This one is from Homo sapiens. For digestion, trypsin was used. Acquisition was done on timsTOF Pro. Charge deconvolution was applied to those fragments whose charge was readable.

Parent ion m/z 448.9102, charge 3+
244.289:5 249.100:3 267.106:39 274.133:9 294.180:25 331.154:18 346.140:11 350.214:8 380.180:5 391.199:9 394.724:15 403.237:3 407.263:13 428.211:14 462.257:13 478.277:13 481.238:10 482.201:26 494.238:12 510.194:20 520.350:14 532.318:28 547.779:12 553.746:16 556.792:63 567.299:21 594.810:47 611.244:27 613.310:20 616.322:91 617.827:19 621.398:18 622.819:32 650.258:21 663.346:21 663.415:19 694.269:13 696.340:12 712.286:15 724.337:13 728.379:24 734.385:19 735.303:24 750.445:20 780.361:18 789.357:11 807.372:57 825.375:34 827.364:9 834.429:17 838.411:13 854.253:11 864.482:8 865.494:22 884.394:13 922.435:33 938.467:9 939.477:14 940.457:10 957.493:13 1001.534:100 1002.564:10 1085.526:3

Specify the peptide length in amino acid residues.
Number of residues: 11.

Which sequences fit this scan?
LTEHNETILFK
Match confidence: high

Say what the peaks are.
y2 (294.180), y3 (407.263), b4 (481.238), internal-TEHN (482.201), internal-EHNE (510.194), y4 (520.350), y9-H2O++ (556.792), y10++ (616.322), y5 (621.398), b6 (724.337), y6 (750.445), b7-H2O (807.372), b7 (825.375), y7 (864.482), b8 (938.467), y8 (1001.534)

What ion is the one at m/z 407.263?
For m/z 407.263, the assignment is y3: the last 3 residues (LFK), charge 1+.

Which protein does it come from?
Supervillin (SVIL, O95425), residues 1666 to 1676.

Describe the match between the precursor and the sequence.
Taking 448.9101 as the calculated m/z, the error equals +0.2 ppm.

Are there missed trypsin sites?
No missed sites.